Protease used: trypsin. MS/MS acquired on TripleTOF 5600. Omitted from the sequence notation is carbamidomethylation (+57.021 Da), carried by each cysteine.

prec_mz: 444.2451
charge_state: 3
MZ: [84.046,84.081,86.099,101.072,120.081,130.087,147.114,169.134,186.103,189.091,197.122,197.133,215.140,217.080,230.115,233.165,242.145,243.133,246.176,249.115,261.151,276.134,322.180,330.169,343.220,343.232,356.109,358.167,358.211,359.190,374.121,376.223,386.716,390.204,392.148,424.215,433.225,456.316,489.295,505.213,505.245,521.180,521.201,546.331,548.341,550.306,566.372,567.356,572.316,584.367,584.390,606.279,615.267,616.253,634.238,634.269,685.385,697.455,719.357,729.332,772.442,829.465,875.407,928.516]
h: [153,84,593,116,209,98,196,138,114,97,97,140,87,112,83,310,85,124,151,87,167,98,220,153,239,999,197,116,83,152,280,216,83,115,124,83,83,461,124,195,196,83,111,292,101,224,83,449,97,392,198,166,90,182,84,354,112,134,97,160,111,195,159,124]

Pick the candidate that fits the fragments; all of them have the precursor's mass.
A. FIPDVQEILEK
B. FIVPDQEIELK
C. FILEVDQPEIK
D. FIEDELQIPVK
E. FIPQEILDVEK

Answer D: FIEDELQIPVK.

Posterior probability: 99%
Fragment ions:
mz,ion
147.114,y(1)
246.176,y(2)
343.232,y(3)
456.316,y(4)
584.367,y(5)
697.455,y(6)
390.204,b(3)
634.269,b(5)
875.407,b(7)
130.087,y(1)-NH3
567.356,y(5)-NH3
616.253,b(5)-H2O
729.332,b(6)-H2O
233.165,a(2)
215.140,IE-CO internal
243.133,IE internal
84.081,immonium K-NH3
101.072,immonium Q
120.081,immonium F